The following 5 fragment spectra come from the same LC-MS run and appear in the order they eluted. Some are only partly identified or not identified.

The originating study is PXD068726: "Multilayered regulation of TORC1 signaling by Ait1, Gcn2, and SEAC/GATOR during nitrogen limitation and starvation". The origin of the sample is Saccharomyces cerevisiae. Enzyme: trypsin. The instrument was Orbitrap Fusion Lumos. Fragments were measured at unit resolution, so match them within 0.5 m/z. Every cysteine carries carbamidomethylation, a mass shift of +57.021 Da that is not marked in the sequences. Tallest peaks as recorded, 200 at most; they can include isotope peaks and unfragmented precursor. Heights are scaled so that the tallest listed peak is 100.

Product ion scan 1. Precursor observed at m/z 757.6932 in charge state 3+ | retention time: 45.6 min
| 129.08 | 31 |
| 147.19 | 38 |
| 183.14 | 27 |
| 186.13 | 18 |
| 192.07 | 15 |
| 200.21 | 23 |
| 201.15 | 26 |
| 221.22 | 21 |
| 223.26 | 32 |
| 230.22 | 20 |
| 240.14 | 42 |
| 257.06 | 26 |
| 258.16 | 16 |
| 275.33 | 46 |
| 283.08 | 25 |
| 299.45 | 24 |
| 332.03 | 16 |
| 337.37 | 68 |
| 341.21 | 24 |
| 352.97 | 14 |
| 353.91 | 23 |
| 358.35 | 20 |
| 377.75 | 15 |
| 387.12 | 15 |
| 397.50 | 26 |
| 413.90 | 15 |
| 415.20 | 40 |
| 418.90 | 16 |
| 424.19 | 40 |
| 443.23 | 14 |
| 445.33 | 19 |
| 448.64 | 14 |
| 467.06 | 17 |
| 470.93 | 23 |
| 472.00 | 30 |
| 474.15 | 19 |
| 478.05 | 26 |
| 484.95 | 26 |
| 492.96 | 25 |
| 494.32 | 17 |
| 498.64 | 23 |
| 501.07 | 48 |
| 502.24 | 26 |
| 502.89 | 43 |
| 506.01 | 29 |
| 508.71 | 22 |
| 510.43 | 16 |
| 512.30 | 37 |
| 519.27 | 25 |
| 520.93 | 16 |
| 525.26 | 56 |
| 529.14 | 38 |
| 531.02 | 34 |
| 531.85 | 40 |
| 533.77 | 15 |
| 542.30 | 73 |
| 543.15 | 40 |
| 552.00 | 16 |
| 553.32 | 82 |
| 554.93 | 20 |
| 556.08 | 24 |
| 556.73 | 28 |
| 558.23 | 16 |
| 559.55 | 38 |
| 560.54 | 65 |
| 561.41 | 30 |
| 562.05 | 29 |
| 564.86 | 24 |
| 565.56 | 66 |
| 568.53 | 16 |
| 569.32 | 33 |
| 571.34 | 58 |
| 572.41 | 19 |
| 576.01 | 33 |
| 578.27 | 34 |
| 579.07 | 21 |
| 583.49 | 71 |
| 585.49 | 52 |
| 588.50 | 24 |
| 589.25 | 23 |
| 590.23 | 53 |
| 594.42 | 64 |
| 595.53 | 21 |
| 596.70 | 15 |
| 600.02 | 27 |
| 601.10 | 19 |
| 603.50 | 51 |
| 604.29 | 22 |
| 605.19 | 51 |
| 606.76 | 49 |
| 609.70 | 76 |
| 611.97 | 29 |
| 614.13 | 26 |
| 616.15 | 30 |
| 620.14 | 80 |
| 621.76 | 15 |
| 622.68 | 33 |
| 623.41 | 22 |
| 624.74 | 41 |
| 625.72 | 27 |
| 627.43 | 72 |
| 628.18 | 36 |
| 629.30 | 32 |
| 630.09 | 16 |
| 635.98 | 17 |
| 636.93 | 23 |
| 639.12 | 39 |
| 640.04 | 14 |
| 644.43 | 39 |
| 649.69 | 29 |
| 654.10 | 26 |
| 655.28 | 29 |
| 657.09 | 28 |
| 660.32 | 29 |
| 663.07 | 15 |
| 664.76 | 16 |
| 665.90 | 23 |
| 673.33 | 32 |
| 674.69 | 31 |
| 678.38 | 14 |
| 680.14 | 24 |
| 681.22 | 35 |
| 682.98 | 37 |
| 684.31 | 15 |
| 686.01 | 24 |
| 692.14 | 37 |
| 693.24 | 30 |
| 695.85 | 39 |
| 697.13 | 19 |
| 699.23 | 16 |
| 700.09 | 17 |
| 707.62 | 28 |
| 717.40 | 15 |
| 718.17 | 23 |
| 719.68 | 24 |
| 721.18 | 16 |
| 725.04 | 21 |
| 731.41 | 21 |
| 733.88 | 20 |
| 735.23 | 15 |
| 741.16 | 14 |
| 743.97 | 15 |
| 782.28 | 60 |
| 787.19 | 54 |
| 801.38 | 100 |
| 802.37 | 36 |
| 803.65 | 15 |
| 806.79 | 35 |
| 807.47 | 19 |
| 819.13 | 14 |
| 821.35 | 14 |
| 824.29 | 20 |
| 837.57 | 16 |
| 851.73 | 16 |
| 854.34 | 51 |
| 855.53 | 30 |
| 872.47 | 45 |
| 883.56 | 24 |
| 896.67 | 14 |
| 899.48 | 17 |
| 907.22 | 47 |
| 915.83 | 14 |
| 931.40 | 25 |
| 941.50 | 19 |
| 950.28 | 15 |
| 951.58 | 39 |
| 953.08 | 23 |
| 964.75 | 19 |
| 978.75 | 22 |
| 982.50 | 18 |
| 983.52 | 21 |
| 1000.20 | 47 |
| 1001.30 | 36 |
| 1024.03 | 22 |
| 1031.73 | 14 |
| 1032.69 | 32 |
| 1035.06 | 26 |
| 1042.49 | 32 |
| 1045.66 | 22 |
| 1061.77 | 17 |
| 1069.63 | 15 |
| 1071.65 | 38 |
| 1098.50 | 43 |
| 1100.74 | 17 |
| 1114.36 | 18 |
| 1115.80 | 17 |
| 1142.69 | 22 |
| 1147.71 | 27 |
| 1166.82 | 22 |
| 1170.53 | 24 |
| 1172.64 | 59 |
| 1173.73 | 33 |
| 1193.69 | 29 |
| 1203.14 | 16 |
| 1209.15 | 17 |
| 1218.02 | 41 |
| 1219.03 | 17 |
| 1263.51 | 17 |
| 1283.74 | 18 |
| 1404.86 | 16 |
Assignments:
ion	m/z
y1 +K	147.19
y2 +K	275.33
y7	883.56
y9 +SQ	1098.50
y10 2+ +A	585.49
y11 2+ +T	635.98
y12 2+ +Q	700.09
b4	445.33
b4 2+	223.26
b6 +DL	673.33
b6 2+	337.37
b7 +Q	801.38
b8 +A	872.47
b11 +QTA	1172.64
b9-H2O	982.50
a1 or y1-H2O	129.08
b7 isotope	802.37
b11 isotope	1173.73
Proposed sequence: RSNSDLQAQTASQSQS(+79.97)PEKK with an M+1 precursor (prob. 60%); RSNSDLQAQTASQS(+79.97)QSPEKK with an M+1 precursor (prob. 25%); RSNSDLQAQTAS(+79.97)QSQSPEKK with an M+1 precursor (prob. 10%)
From protein: Chromatin assembly factor 1 subunit A (RLF2, Q12495) | Residues: 500-519

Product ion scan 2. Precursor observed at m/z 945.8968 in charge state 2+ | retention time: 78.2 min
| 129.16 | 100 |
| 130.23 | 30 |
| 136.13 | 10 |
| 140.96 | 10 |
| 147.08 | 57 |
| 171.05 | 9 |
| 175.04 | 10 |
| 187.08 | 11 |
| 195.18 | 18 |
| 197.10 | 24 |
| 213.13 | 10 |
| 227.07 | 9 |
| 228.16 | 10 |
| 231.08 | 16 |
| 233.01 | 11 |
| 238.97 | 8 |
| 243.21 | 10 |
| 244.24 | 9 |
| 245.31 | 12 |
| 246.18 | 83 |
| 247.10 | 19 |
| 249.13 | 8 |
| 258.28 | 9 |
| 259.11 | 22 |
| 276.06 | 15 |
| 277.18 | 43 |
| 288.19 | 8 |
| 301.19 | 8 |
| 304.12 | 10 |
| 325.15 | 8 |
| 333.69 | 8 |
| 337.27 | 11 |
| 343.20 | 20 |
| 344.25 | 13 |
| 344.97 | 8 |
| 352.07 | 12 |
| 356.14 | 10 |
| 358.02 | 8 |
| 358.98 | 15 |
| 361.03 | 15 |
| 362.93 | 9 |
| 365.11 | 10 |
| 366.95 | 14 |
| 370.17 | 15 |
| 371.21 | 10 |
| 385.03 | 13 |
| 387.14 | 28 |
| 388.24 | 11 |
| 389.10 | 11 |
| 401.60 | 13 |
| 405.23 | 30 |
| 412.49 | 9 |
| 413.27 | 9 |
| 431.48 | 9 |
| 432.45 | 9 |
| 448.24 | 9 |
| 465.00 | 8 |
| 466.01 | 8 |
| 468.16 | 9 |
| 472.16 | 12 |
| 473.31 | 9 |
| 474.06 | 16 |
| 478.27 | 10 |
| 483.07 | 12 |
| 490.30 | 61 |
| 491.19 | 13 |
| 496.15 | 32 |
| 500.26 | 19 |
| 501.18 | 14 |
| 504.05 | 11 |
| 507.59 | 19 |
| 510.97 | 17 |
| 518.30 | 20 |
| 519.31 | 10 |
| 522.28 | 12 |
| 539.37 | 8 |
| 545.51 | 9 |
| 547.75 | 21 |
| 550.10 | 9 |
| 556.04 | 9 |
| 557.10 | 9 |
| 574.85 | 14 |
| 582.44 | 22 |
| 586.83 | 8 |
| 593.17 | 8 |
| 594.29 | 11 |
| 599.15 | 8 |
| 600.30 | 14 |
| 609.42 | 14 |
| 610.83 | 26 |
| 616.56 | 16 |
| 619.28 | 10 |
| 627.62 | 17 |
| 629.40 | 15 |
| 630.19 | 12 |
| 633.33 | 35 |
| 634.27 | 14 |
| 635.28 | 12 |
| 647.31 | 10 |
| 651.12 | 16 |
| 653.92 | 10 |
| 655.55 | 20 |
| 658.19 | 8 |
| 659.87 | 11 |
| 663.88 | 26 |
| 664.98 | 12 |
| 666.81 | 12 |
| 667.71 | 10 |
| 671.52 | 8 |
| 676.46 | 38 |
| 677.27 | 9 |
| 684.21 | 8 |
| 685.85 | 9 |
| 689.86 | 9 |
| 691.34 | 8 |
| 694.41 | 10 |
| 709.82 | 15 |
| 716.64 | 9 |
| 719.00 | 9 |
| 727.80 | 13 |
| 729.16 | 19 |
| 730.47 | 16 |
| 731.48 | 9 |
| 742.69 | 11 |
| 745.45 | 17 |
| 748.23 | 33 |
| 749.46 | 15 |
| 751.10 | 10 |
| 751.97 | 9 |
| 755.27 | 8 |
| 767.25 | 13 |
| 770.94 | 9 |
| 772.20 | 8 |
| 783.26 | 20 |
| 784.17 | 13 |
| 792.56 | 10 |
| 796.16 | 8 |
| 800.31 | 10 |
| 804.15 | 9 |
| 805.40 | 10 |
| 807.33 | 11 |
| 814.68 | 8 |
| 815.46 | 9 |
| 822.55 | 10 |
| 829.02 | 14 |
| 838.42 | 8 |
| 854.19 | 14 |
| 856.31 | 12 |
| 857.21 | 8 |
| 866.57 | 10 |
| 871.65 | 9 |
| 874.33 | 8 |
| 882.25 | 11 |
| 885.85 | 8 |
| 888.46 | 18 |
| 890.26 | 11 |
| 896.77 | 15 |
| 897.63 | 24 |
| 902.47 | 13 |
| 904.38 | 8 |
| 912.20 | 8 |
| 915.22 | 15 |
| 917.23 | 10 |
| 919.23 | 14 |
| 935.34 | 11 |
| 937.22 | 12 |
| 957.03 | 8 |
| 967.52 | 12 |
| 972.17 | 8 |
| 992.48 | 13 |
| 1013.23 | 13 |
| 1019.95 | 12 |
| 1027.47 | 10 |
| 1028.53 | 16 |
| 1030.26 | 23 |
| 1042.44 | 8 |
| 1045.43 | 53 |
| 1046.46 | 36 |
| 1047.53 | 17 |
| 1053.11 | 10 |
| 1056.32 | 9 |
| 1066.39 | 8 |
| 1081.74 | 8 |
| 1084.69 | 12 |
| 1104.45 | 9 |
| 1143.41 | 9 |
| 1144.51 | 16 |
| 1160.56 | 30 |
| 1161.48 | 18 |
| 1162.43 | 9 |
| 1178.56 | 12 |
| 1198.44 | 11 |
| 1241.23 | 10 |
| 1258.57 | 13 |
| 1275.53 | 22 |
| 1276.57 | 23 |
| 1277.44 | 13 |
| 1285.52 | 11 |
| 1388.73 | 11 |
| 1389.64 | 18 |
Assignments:
ion	m/z
y1 +K	147.08
y2 +V	246.18
y4 +ED	490.30
y5 +E	619.28
y6 +G	676.46
y10	1143.41
b3 +KFE	405.23
b4 +I	518.30
b5 +D	633.33
b6 +N(+0.98)	748.23
b7 +G	805.40
y1-H2O	129.16
y2-H2O	228.16
y3-H2O	343.20
y8-H3PO4	874.33
y10-H3PO4	1045.43
y11-H3PO4	1160.56
y12-H3PO4	1275.53
b2-NH3	259.11
b4-H2O	500.26
b10-NH3	1198.44
y4 isotope	491.19
b5 isotope	634.27
y6 isotope	677.27
y10-H3PO4 isotope	1046.46
y11-H3PO4 isotope	1161.48
Proposed sequence: KFEIDN(+0.98)GNES(+79.97)GEEDVK (prob. 85%)
Modifications: deamidation on N6 and phosphorylation on S10 | Bond coverage: 10 of 15 | From protein: tRNA (uracil-O(2)-)-methyltransferase (TRM44, Q02648) | Residues: 98-113 | Stretches of unproven order: K1-E3, N8-S10, E13-D14

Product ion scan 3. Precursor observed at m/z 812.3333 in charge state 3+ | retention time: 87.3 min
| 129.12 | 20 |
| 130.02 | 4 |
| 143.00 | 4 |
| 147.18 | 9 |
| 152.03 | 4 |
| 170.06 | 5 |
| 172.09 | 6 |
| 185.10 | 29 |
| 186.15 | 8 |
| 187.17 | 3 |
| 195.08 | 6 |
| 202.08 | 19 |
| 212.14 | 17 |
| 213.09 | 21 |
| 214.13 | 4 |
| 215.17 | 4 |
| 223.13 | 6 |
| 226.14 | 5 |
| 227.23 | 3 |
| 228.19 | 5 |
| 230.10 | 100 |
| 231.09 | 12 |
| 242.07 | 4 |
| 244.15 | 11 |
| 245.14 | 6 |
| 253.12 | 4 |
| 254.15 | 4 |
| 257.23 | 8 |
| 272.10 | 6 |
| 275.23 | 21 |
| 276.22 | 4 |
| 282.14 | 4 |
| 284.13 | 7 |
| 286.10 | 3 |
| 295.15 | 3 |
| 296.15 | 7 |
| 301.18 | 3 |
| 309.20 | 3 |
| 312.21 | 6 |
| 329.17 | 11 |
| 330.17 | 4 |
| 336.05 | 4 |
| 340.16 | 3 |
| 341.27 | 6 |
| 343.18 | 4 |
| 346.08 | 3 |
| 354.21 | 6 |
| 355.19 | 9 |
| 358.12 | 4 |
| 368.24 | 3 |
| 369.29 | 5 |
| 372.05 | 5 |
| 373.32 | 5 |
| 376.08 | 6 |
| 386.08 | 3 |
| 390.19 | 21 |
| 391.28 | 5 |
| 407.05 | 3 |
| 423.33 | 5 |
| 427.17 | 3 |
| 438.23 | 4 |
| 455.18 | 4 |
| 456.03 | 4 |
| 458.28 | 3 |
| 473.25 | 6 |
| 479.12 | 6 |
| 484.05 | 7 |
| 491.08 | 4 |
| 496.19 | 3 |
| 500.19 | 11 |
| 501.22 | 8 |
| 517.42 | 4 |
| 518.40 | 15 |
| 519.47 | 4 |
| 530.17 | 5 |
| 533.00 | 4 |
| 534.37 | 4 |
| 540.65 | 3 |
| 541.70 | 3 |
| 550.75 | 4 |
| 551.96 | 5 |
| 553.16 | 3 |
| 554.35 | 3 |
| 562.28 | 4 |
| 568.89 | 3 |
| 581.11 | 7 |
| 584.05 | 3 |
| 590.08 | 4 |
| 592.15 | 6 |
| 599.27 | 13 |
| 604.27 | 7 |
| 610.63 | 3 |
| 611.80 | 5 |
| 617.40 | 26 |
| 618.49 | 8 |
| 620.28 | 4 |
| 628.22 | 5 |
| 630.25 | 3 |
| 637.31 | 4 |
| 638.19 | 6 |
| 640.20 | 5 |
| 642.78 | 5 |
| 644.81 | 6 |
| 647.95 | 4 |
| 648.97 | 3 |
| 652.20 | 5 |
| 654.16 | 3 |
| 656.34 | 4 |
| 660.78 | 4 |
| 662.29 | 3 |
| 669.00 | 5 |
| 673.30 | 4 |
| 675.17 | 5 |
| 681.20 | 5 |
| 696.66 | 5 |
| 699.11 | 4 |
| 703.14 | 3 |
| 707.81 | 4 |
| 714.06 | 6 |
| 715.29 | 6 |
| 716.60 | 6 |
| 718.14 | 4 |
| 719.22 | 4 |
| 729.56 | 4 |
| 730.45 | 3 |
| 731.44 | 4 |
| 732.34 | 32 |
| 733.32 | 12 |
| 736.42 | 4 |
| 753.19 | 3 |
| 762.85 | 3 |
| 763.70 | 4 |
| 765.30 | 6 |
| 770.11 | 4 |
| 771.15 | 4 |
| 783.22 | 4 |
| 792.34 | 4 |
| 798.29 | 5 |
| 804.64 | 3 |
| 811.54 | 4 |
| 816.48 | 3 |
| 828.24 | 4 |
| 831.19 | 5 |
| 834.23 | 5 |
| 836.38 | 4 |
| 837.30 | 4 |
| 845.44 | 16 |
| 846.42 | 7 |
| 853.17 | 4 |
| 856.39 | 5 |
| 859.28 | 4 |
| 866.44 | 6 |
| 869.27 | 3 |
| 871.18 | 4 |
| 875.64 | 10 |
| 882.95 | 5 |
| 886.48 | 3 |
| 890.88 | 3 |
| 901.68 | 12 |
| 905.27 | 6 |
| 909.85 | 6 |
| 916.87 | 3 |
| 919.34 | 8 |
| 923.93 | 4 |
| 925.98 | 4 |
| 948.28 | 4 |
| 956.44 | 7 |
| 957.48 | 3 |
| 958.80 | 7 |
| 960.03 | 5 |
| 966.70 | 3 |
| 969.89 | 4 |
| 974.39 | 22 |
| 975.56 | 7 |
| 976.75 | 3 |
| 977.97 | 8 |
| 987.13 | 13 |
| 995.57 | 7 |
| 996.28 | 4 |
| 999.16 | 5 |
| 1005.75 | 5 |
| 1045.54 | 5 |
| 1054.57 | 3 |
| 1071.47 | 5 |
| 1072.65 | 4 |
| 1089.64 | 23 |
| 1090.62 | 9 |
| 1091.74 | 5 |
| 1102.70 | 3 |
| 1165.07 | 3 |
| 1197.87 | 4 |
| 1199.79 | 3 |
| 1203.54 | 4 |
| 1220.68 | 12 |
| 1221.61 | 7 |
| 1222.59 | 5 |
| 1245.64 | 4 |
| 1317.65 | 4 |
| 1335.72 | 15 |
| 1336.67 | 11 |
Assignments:
ion	m/z
y1 +K	147.18
y2 +K	275.23
y3 +D	390.19
y4 +Q	518.40
y5 +V	617.40
y6 +D	732.34
y7 +I	845.44
y8 +E	974.39
y9 +D	1089.64
y10 +M	1220.68
y11 +D	1335.72
b2 +DN	230.10
b3 +V	329.17
b5 +GN	500.19
b8 +SS(+79.97)D	869.27
y1-H2O	129.12
y15-H3PO4 2+	875.64
b2-H2O	212.14
b2-NH3	213.09
a2	202.08
y3 isotope	391.28
y4 isotope	519.47
y5 isotope	618.49
y6 isotope	733.32
y7 isotope	846.42
y8 isotope	975.56
y9 isotope	1090.62
y10 isotope	1221.61
y11 isotope	1336.67
Proposed sequence: DNVGNSS(+79.97)DTEDMDEIDVQDKK with an M+1 precursor (prob. 55%); DNVGNS(+79.97)SDTEDMDEIDVQDKK with an M+1 precursor (prob. 20%); DNVGNSSDT(+79.97)EDMDEIDVQDKK with an M+1 precursor (prob. 20%)
From protein: Nucleus-vacuole junction protein 2 (NVJ2, Q06833) | Residues: 616-636

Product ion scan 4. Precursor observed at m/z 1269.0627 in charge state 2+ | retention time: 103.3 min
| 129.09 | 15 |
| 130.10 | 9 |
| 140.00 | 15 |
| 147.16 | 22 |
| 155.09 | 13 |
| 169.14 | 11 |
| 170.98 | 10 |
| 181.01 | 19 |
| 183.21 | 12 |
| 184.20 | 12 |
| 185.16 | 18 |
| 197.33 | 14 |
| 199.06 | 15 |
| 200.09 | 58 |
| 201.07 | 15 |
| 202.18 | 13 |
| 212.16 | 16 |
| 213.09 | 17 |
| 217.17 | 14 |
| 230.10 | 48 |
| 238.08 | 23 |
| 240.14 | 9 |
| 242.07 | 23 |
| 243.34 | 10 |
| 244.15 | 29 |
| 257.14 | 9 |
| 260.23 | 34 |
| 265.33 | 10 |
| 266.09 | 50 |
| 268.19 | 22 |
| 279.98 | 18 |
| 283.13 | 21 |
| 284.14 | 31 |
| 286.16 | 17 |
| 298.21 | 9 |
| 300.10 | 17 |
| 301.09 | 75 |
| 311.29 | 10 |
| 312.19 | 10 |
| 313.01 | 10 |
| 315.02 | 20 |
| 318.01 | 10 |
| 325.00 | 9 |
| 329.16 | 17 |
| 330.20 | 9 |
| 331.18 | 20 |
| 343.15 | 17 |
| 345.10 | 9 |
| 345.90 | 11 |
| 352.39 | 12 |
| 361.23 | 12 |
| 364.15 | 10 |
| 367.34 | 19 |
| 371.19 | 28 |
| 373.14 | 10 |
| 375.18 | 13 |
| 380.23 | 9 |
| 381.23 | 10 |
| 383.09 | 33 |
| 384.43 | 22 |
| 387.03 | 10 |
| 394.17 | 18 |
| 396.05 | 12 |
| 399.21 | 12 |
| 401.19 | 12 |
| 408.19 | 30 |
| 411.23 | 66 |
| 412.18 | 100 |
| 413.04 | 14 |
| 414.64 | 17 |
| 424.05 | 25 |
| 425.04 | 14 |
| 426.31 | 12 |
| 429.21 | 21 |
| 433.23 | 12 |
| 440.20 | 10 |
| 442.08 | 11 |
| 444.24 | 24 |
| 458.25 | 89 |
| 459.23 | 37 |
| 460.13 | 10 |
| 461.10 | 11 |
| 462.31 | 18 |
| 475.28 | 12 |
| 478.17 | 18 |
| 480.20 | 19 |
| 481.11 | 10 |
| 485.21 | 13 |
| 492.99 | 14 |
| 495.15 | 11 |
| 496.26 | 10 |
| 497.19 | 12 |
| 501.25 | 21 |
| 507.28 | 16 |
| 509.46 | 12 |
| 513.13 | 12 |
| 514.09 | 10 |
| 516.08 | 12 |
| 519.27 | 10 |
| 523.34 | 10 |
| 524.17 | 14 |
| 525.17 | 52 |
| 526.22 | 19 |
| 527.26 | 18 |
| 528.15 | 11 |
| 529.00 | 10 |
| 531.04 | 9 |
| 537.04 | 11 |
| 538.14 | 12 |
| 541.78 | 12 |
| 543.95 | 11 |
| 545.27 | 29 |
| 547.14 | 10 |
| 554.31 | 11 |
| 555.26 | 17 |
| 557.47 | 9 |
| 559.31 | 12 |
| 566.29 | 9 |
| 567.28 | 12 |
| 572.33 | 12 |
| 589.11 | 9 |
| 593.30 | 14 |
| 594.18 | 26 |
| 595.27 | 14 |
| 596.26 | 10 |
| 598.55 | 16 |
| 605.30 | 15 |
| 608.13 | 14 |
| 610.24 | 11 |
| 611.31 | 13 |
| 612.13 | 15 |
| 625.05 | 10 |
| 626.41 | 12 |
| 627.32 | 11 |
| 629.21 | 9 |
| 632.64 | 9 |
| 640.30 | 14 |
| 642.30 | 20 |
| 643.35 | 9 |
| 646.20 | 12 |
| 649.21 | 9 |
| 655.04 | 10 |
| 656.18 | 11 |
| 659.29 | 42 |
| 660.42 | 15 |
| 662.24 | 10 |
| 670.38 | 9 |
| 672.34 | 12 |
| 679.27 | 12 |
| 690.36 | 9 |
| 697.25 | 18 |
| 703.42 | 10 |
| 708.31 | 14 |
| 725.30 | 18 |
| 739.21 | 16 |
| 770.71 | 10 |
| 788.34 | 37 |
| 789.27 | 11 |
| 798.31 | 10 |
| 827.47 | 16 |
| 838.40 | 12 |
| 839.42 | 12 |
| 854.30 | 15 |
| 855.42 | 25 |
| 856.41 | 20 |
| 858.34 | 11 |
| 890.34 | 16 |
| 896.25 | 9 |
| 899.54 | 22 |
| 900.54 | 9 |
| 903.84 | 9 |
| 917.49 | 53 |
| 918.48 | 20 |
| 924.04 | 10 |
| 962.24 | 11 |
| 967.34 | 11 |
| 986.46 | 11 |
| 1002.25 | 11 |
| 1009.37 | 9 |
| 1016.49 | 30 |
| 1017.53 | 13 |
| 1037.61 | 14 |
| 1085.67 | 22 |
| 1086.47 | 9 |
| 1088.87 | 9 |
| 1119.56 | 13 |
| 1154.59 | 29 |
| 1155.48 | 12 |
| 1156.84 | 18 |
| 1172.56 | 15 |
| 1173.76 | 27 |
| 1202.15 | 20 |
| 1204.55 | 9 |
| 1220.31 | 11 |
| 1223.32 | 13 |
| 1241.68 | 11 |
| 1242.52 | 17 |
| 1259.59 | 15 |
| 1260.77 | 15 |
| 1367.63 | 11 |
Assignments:
ion	m/z
y1 +K	147.16
y2 +I	260.23
y3 +T	361.23
y4 +P	458.25
y5 +S	545.27
y6 +N	659.29
y7 +E	788.34
y8 +E	917.49
y9 +V	1016.49
b2 +QT	230.10
b3 +A	301.09
b4 +Q	429.21
b6 +LS	629.21
y1-H2O	129.09
y11-H3PO4	1172.56
b2-NH3	213.09
b3-H2O	283.13
b3-NH3	284.14
b4-H2O	411.23
b4-NH3	412.18
b5-NH3	525.17
b6-H2O	611.31
b7-H2O	725.30
a4	401.19
b4-NH3 isotope	413.04
y4 isotope	459.23
b5-NH3 isotope	526.22
y6 isotope	660.42
y7 isotope	789.27
y8 isotope	918.48
y9 isotope	1017.53
Proposed sequence: QTAQLSNEFCSSS(+79.97)VEENSPTIK with an M+1 precursor (prob. 50%); QTAQLSNEFCSS(+79.97)SVEENSPTIK with an M+1 precursor (prob. 30%); QTAQLSNEFCS(+79.97)SSVEENSPTIK with an M+1 precursor (prob. 20%)
From protein: Vacuolar basic amino acid transporter VSB1 (VSB1, P53273) | Residues: 90-111

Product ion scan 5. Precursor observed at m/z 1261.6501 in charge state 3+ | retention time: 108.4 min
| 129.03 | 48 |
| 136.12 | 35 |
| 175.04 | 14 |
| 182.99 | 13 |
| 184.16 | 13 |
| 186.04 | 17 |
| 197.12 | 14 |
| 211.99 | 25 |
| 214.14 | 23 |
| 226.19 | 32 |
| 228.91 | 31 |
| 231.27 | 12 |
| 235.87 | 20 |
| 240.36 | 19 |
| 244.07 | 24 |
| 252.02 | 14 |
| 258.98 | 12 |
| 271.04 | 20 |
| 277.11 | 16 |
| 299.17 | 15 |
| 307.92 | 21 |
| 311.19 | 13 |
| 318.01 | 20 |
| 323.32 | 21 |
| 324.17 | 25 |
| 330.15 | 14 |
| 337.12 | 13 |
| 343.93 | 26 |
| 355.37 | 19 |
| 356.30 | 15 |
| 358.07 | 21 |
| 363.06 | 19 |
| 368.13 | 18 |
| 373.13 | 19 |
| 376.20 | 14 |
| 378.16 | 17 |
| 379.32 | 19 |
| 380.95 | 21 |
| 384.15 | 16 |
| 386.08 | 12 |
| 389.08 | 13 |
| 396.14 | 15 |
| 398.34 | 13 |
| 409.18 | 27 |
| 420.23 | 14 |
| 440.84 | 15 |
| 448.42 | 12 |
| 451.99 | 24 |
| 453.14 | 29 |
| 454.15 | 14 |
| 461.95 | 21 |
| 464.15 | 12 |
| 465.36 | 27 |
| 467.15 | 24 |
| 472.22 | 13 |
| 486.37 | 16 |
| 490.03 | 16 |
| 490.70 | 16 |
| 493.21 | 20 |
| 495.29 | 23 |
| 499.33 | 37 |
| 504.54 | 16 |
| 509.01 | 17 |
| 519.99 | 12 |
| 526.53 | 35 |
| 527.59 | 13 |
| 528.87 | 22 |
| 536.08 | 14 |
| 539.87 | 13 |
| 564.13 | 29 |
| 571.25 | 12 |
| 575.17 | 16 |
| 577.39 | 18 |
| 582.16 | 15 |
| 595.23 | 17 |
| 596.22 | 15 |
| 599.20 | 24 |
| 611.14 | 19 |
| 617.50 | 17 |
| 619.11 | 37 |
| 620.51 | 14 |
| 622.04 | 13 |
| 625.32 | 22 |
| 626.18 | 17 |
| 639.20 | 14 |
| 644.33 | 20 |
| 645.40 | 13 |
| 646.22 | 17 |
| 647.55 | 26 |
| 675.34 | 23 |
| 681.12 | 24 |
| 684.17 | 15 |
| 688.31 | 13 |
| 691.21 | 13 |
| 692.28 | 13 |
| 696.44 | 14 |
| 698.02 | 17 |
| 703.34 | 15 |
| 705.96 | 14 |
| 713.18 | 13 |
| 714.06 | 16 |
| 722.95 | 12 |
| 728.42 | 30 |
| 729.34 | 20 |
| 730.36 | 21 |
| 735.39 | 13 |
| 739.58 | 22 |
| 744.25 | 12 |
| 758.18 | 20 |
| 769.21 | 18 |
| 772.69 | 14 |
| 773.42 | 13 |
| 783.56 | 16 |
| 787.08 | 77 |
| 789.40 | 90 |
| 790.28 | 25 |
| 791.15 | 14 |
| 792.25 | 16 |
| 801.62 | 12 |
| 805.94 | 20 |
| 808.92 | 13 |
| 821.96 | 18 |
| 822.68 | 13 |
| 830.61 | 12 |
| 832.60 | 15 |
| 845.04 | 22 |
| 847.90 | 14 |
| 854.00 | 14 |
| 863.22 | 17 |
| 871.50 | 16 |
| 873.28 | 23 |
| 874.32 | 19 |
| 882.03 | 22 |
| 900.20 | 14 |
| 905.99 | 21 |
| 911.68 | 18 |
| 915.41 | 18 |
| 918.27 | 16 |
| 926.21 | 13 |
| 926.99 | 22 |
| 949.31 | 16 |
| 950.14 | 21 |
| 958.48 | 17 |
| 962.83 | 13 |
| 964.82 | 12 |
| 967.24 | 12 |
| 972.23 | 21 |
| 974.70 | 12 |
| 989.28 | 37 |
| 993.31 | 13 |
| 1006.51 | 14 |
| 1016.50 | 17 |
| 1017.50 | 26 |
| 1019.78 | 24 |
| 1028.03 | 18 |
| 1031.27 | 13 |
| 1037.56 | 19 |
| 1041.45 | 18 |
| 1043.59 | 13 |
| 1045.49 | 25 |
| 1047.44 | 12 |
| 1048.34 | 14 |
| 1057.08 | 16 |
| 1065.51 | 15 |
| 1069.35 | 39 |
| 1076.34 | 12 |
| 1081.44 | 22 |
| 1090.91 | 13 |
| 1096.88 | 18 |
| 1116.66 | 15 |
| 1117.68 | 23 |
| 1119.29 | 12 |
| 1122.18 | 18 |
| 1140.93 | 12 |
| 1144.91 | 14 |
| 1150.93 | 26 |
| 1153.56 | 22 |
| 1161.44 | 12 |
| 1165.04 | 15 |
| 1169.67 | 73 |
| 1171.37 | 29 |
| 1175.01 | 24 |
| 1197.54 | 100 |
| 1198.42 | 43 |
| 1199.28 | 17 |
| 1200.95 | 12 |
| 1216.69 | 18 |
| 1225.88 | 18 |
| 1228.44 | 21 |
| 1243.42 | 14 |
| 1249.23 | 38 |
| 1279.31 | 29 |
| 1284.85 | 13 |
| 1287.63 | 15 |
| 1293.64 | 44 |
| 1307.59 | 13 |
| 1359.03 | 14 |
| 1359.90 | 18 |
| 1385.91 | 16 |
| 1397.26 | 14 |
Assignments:
ion	m/z
y1 +R	175.04
y6	787.08
y8 +SD	989.28
y18 2+	962.83
y25 2+	1293.64
b2 +SR	244.07
b10	1069.35
b11 +Q	1197.54
b28 2+	1397.26
b5 or b11 2+	599.20
b11 isotope	1198.42
Proposed sequence: SRLNQPSQSAQPPGVNVPNPQGGIAAVQSDLEQNQR with an M+1 precursor (prob. 85%)
Modifications: none | Bond coverage: 7 of 35 | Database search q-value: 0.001 | From protein: General negative regulator of transcription subunit 1 (CDC39, P25655) | Residues: 1330-1365 | Stretches of unproven order: S1-R2, L3-A10, P12-P18, N19-Q28, S29-D30, L31-Q35